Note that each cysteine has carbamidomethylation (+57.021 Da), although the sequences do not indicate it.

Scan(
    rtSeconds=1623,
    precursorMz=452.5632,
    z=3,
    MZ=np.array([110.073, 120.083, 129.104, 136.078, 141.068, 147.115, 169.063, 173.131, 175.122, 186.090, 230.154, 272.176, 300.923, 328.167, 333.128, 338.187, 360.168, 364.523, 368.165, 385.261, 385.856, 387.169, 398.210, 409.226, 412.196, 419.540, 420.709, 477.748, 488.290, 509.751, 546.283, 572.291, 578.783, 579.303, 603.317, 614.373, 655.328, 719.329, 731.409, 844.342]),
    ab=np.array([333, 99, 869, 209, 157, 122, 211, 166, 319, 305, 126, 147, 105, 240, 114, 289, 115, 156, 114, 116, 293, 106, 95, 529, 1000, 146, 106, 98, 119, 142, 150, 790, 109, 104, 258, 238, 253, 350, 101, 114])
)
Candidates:
#1 VTHGYM[Oxidation]EHLPR (confidence 0.90)
Modified residues: oxidation on M6 | Formula: C59H90N18O17S | Intensity explained: 24% | Bond coverage: 6 of 10 | Protein: Alpha/beta hydrolase (BTBSAS_10145, A0A1D2K034) | Position in protein: 323-333 | Species: Brochothrix thermosphacta | Observed mass: 1354.668 Da | Order not shown by the fragments: G4-H8
Interpreted peaks:
ion	m/z
Imm-H	110.073
Imm-Y	136.078
a2	173.131
y1	175.122
y2	272.176
b3	338.187
y3	385.261
y9+++	385.856
y10+++	419.540
y8-CH4SO++	477.748
y8++	509.751
Probably mixed in: ANM[Oxidation]YAYR (2+), giving b2 186.090, b3 333.128, y3 409.226, y4 572.291, y5 719.329

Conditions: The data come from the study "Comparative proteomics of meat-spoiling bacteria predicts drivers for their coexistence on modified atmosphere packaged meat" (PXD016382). Experimental condition: material: bacterial cells; medium: meat simulation medium; time: exponential growth phase. Digest: trypsin. Instrument = Q Exactive HF-X; fragmentation = HCD.